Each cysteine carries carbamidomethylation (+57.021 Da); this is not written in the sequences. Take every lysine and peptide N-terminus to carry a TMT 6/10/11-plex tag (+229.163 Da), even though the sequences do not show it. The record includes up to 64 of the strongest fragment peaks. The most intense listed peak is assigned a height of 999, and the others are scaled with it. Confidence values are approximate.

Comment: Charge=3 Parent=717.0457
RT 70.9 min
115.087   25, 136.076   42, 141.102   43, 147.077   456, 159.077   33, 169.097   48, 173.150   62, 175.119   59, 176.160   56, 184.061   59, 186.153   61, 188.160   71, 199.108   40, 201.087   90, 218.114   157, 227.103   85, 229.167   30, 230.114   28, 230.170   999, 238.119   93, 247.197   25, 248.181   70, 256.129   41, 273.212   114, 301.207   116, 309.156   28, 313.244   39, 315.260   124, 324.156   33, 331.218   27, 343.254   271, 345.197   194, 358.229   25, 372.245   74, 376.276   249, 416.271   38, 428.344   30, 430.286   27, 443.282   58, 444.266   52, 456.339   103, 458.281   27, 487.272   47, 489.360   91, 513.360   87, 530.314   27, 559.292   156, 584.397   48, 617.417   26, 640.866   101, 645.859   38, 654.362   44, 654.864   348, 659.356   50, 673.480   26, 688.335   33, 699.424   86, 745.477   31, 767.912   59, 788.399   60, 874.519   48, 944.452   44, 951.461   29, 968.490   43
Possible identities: {"AAASEEYKPEPASAAAQ": "99%"}
Modifications: only the fixed ones
Elemental formula: C88[13C]8H151N21[15N]2O32
Intensity explained: 50%
Peak annotations:
230.170,cleaved tag
147.077,y(1)
654.864,b(8)^2
218.114,y(2)
301.207,b(1)
273.212,a(1)
238.119,int PAS-18
201.087,y(2)-17
372.245,b(2)
788.399,b(6)
767.912,b(10)^2
443.282,b(3)
659.356,b(5)
136.076,imm(Y)
256.129,int PAS
645.859,b(8)-18^2
324.156,int PEP
951.461,b(7)
230.114,int AAS
530.314,b(4)
Another precursor seems to contribute: DVDEGAQLK [z=2] - y(1) 376.276, b(2) 444.266, y(2) 489.360, b(3) 559.292, y(3) 617.417, b(4) 688.335, y(5) 745.477, y(6) 874.519, b(7) 944.452

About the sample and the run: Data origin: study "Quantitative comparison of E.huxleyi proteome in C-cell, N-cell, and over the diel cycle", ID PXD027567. Origin (species): Emiliania huxleyi. The protease used was trypsin. Which instrument and fragmentation? Q Exactive HF and HCD.